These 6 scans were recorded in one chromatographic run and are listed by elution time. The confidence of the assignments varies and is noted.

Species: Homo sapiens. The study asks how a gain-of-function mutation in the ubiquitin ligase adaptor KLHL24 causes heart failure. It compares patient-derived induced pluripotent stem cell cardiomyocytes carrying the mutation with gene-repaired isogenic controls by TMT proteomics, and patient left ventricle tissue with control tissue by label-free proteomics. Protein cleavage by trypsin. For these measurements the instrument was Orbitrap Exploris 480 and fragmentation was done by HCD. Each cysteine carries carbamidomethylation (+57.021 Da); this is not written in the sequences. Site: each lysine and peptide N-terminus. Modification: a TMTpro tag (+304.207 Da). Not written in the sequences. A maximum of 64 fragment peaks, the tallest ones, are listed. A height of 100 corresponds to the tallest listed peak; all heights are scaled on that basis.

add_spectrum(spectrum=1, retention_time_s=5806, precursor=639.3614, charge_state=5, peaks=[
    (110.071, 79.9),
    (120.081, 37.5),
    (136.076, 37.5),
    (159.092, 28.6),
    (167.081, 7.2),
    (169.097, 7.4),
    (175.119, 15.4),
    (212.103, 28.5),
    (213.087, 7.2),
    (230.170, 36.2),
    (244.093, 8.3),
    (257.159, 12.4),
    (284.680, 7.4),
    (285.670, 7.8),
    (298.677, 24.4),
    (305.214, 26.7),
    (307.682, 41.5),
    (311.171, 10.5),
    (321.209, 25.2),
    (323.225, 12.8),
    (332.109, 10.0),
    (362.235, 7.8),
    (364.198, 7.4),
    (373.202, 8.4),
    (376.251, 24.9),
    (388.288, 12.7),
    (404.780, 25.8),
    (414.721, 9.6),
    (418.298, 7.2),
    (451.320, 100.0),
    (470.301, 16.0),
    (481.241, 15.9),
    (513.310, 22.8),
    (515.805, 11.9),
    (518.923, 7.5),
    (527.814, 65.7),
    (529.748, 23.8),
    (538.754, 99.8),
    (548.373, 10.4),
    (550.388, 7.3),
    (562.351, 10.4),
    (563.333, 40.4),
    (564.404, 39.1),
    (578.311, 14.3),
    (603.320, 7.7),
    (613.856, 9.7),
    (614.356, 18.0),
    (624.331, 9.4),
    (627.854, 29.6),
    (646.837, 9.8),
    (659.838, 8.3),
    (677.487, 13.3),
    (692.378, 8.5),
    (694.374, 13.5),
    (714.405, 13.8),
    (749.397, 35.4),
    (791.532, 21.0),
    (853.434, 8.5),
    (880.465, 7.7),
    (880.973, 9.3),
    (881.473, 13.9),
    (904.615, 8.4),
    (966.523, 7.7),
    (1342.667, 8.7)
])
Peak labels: 451.320: y1 +K | 564.404: y2 +L | 677.487: y3 +L | 791.532: y4 +N | 904.615: y5 +L | 376.251: b1 +A | 404.780: b2++ +K | 470.301: b3++ +M | 527.814: b4++ +D | 563.333: b5++ +A | 627.854: b6++ +E | 749.397: b8++ +QD | 311.171: int. PNV | 110.071: imm. H | 305.214: intact tag
Likeliest peptide: AKMDAEQDPNVQVDHLNLLK as its M+2 isotope (prob. 0.99)
Modifications: only the fixed ones | Elemental formula: C121[13C]21H235N31[15N]6O42S | Theoretical neutral mass: 3189.7638 Da | Explained intensity: 41% | Bonds covered: 12 of 19 | Order not shown by the fragments: Q7-D8, P9-H15

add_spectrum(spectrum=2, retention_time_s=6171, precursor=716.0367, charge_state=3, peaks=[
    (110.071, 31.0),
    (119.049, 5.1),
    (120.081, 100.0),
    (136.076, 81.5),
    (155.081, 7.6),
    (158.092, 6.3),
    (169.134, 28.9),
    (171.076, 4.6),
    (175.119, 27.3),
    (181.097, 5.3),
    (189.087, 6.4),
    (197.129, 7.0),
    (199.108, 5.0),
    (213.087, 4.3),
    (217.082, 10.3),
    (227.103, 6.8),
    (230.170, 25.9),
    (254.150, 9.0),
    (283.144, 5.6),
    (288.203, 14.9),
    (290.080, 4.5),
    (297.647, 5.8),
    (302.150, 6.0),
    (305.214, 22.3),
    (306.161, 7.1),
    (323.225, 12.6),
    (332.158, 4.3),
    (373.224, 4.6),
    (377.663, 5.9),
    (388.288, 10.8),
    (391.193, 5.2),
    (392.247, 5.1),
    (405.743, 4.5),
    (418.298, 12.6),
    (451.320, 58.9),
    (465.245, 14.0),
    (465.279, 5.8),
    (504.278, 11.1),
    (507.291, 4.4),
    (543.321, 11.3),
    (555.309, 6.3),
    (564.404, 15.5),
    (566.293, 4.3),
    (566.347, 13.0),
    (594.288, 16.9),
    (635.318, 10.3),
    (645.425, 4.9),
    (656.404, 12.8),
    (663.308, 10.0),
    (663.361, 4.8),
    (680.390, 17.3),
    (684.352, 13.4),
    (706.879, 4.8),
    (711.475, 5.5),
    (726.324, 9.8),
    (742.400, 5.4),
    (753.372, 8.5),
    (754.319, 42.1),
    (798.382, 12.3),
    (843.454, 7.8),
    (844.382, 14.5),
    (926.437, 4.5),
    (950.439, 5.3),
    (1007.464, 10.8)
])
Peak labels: 451.320: y1 +K | 564.404: y2 +L | 711.475: y3 +F | 392.247: b1 +S | 555.309: b2 +Y | 684.352: b3 +E | 844.382: b4 +C | 120.081: imm. F | 136.076: imm. Y | 305.214: intact tag
Likeliest peptide: SYECLTSCEFLK as its M+1 isotope (prob. 0.99)
Modifications: only the fixed ones | Elemental formula: C82[13C]14H151N17[15N]4O29S2 | Theoretical neutral mass: 2144.0779 Da | Explained intensity: 37% | Bonds covered: 7 of 11 | Order not shown by the fragments: L5-E9

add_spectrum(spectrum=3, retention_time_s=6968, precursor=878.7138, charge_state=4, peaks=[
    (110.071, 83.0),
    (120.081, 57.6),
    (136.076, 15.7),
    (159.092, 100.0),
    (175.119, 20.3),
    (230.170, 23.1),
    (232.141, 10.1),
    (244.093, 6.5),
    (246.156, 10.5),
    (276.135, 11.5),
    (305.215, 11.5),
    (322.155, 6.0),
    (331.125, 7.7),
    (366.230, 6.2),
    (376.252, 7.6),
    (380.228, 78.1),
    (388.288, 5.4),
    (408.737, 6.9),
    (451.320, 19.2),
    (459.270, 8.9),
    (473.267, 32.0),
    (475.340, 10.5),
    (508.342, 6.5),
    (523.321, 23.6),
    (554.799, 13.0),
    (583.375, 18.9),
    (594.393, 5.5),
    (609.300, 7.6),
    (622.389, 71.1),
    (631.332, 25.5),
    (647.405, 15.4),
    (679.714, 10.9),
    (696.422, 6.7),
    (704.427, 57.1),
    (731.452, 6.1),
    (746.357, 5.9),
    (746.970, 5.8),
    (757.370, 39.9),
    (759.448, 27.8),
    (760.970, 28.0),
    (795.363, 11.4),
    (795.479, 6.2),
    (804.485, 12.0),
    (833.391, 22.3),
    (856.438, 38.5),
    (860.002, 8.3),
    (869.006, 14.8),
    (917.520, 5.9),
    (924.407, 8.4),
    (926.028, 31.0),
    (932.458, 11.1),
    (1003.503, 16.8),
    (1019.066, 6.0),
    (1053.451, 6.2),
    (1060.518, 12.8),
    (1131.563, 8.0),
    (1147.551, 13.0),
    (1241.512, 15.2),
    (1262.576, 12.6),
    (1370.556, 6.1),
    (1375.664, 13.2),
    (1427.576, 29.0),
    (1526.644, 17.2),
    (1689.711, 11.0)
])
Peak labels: 451.320: y1 +K | 508.342: y2 +G | 696.422: y4 +ST | 757.370: b4 | 856.438: b5 +V | 1003.503: b6 +F | 1131.563: b7 +Q | 244.093: int. DGA | 120.081: imm. F | 136.076: imm. Y | 305.215: intact tag
Likeliest peptide: SSYDVFQLEFNDGAYNIKDSTGK as its M+1 isotope (prob. 0.90)
Modifications: only the fixed ones | Elemental formula: C139[13C]21H243N31[15N]6O50 | Theoretical neutral mass: 3509.8136 Da | Explained intensity: 18% | Bonds covered: 7 of 22 | Order not shown by the fragments: S1-D4, L8-D19, S20-T21
Likely also present: KLVTDQNISENWVIDSGAVSDWNVGR, charge 4, m/z 878.47; its peaks: 175.119: y1 | 232.141: y2 | 631.332: y5 | 746.357: y6 | 833.391: y7 | 932.458: y8 | 1060.518: y10 | 1147.551: y11 | 1262.576: y12 | 1375.664: y13

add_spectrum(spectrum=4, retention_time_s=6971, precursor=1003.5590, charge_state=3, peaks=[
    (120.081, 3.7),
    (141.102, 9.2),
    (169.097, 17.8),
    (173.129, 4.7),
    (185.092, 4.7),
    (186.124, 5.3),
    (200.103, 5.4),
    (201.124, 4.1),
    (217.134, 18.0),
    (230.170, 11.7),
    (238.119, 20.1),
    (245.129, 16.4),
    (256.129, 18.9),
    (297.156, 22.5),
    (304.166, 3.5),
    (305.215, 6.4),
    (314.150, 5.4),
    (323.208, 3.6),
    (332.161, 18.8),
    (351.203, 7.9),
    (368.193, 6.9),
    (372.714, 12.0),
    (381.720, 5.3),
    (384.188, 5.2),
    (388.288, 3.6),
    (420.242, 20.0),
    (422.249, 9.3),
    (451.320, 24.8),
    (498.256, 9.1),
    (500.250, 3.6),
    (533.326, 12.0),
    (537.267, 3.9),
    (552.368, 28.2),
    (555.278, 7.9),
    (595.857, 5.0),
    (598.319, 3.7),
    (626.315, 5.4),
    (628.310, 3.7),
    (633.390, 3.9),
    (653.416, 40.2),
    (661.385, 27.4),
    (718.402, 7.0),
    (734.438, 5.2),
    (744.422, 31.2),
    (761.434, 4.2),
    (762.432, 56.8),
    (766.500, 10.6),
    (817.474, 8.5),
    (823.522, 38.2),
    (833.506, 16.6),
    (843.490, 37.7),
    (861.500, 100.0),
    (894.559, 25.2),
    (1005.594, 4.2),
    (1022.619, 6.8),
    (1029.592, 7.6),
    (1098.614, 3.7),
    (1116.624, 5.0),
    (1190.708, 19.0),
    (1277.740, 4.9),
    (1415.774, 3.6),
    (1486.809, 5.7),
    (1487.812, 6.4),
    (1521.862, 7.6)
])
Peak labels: 451.320: y1 +K | 552.368: y2 +T | 653.416: y3 +T | 766.500: y4 +L | 823.522: y5 +G | 894.559: y6 +A | 1022.619: y7 +Q | 1190.708: y9 +PA | 595.857: y9++ | 1277.740: y10 +S | 1521.862: y12 +PF | 761.434: y12++ | 420.242: b1 +D | 533.326: b2 +L | 661.385: b3 +Q | 762.432: b4 +T | 861.500: b5 +V | 1029.592: b7 +PA | 1116.624: b8 +S | 1415.774: b11 +LEG | 1486.809: b12 +A | 1005.594: y7-NH3 | 744.422: b4-H2O | 843.490: b5-H2O | 1098.614: b8-H2O | 633.390: a3 | 734.438: a4 | 833.506: a5 | 141.102: int. PA-CO | 169.097: int. PA | 173.129: int. TV-CO | 185.092: int. SP | 200.103: int. AQ | 201.124: int. TV | 217.134: int. PF-CO | 238.119: int. PAS-H2O | 245.129: int. PF | 256.129: int. PAS | 297.156: int. PAQ | 314.150: int. PFS-H2O | 332.161: int. PFS | 368.193: int. PAQA | 384.188: int. SPAQ | 498.256: int. PASLE | 500.250: int. PFSPA | 555.278: int. PASLEG | 628.310: int. PFSPAQ | 120.081: imm. F | 305.215: intact tag | 1487.812: b12 iso1
Likeliest peptide: DLQTVPASLEGAPFSPAQAGLTTK as its M+1 isotope (prob. 0.99)
Modifications: only the fixed ones | Elemental formula: C122[13C]14H221N29[15N]4O42 | Theoretical neutral mass: 3006.6523 Da | Explained intensity: 90% | Bonds covered: 18 of 23 | Order not shown by the fragments: P6-A7, L9-G11, P13-F14, P16-A17

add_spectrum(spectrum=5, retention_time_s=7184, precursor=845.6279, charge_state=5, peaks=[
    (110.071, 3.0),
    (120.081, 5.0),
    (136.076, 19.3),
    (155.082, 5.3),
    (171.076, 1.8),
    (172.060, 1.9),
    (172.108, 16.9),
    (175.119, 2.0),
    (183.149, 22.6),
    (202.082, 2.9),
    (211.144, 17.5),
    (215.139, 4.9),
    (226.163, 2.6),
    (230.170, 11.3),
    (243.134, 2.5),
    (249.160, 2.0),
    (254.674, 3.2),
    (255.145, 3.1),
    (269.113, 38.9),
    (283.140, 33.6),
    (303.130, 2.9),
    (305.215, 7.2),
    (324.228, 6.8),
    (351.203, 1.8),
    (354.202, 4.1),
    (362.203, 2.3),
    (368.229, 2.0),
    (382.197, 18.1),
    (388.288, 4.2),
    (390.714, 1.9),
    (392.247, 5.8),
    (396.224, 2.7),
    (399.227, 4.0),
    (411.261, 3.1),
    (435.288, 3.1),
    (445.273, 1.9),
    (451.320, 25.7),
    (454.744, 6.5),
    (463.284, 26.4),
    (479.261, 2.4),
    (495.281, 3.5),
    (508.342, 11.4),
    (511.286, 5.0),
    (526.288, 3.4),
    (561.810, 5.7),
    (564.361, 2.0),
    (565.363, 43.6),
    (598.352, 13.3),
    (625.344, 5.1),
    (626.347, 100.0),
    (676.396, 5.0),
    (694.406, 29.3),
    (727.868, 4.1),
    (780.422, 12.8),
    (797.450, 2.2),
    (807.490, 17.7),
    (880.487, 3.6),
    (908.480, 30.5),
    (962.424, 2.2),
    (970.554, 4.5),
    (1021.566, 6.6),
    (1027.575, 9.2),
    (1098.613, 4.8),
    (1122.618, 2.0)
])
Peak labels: 451.320: y1 +K | 226.163: y1++ | 508.342: y2 +G | 254.674: y2++ | 565.363: y3 +G | 694.406: y4 +E | 807.490: y5 +L | 970.554: y6 +Y | 1027.575: y7 +G | 1098.613: y8 +A | 676.396: y4-H2O | 283.140: int. PGQ | 324.228: int. PIL | 396.224: int. PGQI | 411.261: int. PILS | 526.288: int. PILSD | 120.081: imm. F | 136.076: imm. Y | 305.215: intact tag
Likeliest peptide: APILSDSSCKSAYPGQITSN[Deamidated]MFCAGYLEGGK as its M+1 isotope (prob. 0.60); else APILSDSSCKSAYPGQ[Deamidated]ITSNMFCAGYLEGGK as its M+1 isotope (prob. 0.15); else APILSDSSCKSAYPGQITSNMFCAGYLEGGK as its M+2 isotope (prob. 0.10)
Deamidation and a 13C precursor both add about 1 Da.

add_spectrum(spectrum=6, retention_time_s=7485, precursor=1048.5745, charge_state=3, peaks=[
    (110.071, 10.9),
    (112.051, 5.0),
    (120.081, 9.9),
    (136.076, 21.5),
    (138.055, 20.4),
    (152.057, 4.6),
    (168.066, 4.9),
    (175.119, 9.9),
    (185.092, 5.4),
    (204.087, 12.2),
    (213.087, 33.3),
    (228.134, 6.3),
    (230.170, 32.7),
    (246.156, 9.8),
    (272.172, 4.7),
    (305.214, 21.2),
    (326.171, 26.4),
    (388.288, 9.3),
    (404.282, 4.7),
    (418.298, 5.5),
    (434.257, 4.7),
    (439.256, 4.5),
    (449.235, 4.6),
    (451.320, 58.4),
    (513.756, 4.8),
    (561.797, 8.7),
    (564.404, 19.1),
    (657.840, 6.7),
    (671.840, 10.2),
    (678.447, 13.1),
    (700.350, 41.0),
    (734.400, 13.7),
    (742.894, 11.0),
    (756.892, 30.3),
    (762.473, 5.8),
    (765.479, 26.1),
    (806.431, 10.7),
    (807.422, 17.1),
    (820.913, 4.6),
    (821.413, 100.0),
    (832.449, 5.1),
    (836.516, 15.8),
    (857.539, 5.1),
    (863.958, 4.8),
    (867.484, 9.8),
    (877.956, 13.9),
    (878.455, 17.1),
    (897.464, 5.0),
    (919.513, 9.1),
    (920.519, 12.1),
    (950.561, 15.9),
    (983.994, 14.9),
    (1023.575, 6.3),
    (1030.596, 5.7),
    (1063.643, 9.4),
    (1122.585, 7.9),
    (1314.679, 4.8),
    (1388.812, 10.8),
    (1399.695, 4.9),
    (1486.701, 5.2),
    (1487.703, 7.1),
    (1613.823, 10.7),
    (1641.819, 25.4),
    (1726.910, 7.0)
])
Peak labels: 451.320: y1 +K | 564.404: y2 +L | 678.447: y3 +N | 765.479: y4 +S | 836.516: y5 +A | 950.561: y6 +N | 1063.643: y7 +L | 1388.812: y10 +PDI | 434.257: b1 +E | 1122.585: b6 | 561.797: b6++ | 671.840: b8++ +GY | 1399.695: b9 +G | 700.350: b9++ | 756.892: b10++ +L | 1641.819: b11 +E | 821.413: b11++ | 877.956: b12++ +I | 983.994: b14++ +PD | 1613.823: a11 | 185.092: int. PD-CO | 213.087: int. PD | 228.134: int. LN | 326.171: int. IPD | 439.256: int. IPDI | 120.081: imm. F | 136.076: imm. Y | 305.214: intact tag | 878.455: b12++ iso1
Likeliest peptide: ERQQFEGYGLEIPDILNASNLK as its M+1 isotope (prob. 0.99)
Modifications: only the fixed ones | Elemental formula: C128[13C]14H226N32[15N]4O43 | Theoretical neutral mass: 3141.6956 Da | Explained intensity: 66% | Bonds covered: 15 of 21 | Order not shown by the fragments: R2-E6, G7-Y8, P13-D14